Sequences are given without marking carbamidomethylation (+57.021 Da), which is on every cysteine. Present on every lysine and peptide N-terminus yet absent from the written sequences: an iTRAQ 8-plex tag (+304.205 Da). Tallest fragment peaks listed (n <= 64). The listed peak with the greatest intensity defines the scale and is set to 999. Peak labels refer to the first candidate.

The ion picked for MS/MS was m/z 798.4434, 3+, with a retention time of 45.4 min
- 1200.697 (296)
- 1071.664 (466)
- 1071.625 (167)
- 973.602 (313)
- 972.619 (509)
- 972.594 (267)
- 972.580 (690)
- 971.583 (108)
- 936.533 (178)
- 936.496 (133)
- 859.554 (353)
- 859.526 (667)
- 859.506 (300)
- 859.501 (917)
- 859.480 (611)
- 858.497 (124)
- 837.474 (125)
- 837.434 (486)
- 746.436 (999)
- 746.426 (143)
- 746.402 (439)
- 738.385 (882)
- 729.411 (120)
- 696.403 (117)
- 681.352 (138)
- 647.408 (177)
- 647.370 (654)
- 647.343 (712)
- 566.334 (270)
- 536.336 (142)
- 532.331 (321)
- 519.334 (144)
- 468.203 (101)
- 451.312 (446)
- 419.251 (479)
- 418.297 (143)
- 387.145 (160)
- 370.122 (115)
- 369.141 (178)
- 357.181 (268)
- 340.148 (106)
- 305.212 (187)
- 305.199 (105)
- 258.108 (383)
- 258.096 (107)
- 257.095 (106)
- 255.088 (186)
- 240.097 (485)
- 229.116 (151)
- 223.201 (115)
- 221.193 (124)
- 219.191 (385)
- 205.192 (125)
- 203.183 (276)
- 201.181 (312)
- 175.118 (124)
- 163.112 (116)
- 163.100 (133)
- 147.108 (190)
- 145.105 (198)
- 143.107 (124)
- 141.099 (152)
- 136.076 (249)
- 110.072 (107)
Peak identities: 451.312 is y1 +K; 566.334 is y2 +D; 738.385 is y4 +GD; 837.474 is y5 +V; 936.533 is y6 +V; 419.251 is b1 +N; 532.331 is b2 +I; 647.370 is b3 +D; 746.436 is b4 +V; 859.526 is b5 +L; 972.594 is b6 +L; 1071.664 is b7 +V; 1200.697 is b8 +E; 729.411 is b4-NH3; 387.145 is internal-EQE; 305.212 is whole tag; 973.602 is b6 iso1
ID: NIDVLLVEQEVVGDDK 99%
Monoisotopic mass: 2392.3311 Da
Matched intensity: 37%
Bond coverage: 13 of 15
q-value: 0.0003
Measured neutral mass: 2392.308 Da
Residues whose order the peaks leave open: Q9-E10, G13-D14

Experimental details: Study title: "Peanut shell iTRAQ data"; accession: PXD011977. Species sampled: Arachis hypogaea. Sample details: run type: fraction series; material: shell; extract: high-pH reversed-phase peptide fraction; itraq channels: mixed treatment conditions. Protease used: trypsin. Spectra from TripleTOF 5600.